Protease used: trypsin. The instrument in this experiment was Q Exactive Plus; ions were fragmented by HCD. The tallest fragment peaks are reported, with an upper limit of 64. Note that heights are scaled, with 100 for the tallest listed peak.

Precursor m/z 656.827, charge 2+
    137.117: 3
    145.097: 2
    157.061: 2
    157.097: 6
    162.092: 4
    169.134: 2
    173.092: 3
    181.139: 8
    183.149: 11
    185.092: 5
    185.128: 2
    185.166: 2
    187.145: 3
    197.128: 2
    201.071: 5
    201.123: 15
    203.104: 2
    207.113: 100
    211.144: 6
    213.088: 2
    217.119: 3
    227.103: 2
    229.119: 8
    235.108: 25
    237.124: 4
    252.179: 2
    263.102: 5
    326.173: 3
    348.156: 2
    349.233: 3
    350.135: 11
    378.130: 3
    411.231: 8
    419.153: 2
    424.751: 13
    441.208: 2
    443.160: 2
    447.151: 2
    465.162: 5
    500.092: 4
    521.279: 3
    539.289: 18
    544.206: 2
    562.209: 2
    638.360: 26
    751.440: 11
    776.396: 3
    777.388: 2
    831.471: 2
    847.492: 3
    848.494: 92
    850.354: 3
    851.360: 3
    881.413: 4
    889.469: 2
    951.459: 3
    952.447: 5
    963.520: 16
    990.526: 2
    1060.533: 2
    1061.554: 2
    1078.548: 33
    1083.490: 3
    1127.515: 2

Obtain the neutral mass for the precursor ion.
1311.639 Da = 2 × (m/z − 1.00728).

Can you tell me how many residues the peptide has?
Residues: 11.

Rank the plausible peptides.
SFDDPIVQTER[+6.0201] (confidence 99%)

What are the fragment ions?
m/z 181.139: y1 +R[+6.0201]
m/z 411.231: y3 +TE
m/z 539.289: y4 +Q
m/z 638.360: y5 +V
m/z 751.440: y6 +I
m/z 848.494: y7 +P
m/z 424.751: y7²⁺
m/z 963.520: y8 +D
m/z 1078.548: y9 +D
m/z 235.108: b2 +SF
m/z 350.135: b3 +D
m/z 465.162: b4 +D
m/z 562.209: b5 +P
m/z 521.279: y4-H2O
m/z 831.471: y7-NH3
m/z 1060.533: y9-H2O
m/z 447.151: b4-H2O
m/z 544.206: b5-H2O
m/z 207.113: a2
m/z 183.149: int PI-CO
m/z 185.092: int DP-CO
m/z 211.144: int PI
m/z 213.088: int DP
m/z 263.102: int FD
m/z 326.173: int DPI
m/z 378.130: int FDD

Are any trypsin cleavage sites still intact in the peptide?
The peptide contains none.